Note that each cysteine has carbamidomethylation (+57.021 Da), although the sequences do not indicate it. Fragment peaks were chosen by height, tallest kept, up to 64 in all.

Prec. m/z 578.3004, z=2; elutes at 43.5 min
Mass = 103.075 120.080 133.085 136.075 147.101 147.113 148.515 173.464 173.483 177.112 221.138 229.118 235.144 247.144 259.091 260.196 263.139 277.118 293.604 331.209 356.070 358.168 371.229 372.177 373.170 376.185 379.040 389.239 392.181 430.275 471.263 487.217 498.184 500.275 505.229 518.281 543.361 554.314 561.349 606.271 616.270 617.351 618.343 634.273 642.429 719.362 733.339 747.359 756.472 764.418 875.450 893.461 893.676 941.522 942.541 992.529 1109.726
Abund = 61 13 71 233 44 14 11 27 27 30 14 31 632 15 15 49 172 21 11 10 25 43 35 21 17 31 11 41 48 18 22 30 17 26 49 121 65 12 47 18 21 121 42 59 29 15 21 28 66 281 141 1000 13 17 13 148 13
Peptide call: YVEFVEELK
Certainty: confident
Mods: none
Chemical formula: C55H82N10O17
Monoisotopic mass: 1154.5859 Da
Source protein: Acyl-coenzyme A binding protein (acb1, B6JXZ8)
Location: 123-131
Species: Schizosaccharomyces japonicus
Order not shown by the fragments: none
Fragment matches: 147.113 = y1 | 260.196 = y2 | 389.239 = y3 | 518.281 = y4 | 617.351 = y5 | 764.418 = y6 | 893.461 = y7 | 992.529 = y8 | 263.139 = b2 | 392.181 = b3 | 371.229 = y3-H2O | 500.275 = y4-H2O | 875.450 = y7-H2O | 235.144 = a2 | 229.118 = internal VE | 247.144 = internal FV | 259.091 = internal EE | 277.118 = internal EF | 372.177 = internal EEL | 376.185 = internal VEF | 505.229 = internal EFVE | 120.080 = immonium F | 136.075 = immonium Y

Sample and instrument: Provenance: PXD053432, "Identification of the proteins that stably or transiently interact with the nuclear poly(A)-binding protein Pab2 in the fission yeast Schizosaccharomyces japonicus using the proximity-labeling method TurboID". The sample was obtained from Schizosaccharomyces japonicus. Sample details: material: vegetative cells; genotype: Pab2-TurboID fusion; treatment: bait: Pab2-TurboID proximity labeling; extract: streptavidin enrichment of biotinylated proteins. Protein cleavage by trypsin. How were the spectra acquired? On Orbitrap Fusion, using HCD.